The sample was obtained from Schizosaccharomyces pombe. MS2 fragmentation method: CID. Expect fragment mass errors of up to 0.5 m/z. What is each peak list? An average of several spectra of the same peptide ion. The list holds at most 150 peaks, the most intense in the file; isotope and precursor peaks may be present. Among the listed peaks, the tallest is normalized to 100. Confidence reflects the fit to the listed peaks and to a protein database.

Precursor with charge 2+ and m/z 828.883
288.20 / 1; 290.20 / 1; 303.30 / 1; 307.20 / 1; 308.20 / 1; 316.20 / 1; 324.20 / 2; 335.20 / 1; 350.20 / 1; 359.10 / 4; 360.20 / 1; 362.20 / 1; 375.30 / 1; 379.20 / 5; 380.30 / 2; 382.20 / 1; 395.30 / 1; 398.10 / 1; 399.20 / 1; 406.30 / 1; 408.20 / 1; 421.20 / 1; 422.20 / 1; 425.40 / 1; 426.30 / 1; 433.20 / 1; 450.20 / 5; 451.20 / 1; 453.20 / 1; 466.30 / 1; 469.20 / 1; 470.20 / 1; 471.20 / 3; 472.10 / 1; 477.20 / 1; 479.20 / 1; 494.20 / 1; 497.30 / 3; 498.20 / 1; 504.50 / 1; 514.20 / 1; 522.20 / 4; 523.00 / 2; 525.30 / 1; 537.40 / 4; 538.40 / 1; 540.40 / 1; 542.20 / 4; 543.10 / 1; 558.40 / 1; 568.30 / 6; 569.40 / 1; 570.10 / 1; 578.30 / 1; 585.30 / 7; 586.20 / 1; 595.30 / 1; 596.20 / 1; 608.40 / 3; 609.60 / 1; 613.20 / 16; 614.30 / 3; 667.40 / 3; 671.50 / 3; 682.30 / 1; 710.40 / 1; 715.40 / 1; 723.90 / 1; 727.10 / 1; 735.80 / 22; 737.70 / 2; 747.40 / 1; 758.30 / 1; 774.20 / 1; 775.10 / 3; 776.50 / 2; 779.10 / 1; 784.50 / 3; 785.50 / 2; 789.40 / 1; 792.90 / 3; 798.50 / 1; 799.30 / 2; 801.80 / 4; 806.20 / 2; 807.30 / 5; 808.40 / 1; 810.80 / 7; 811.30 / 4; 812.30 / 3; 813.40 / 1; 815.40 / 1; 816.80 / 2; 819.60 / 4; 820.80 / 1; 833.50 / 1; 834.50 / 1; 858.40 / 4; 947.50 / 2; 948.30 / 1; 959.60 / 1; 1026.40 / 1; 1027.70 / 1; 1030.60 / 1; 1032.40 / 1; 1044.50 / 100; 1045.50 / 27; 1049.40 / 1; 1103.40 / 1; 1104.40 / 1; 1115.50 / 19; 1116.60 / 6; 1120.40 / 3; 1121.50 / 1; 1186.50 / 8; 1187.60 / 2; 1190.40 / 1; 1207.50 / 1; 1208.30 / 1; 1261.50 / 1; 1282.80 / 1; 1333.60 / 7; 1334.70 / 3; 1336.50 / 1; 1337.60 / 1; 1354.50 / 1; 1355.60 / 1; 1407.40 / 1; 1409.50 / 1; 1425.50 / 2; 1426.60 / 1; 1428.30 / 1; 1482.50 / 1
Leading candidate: YC[Carbamidomethyl]FAAPNPQASFAGR
Confidence: firm, 99%
Explained intensity: 57%
Protein: Fatty acid synthase subunit alpha (fas2, Q10289)
Organism: Schizosaccharomyces pombe
Annotated peaks:
b2	324.20
y4	450.20
y4 iso1	451.20
b3	471.20
b3 iso1	472.10
y5	537.40
y5 iso1	538.40
b4	542.20
b4 iso1	543.10
y6	608.40
y6 iso1	609.60
b5	613.20
b5 iso1	614.30
y13(2+)	667.40
b7-18	806.20
b7-17	807.30
b7-17 iso1	808.40
y10	1044.50
y10 iso1	1045.50
y11	1115.50
y11 iso1	1116.60
b10	1120.40
b10 iso1	1121.50
y12	1186.50
y12 iso1	1187.60
y13	1333.60
y13 iso1	1334.70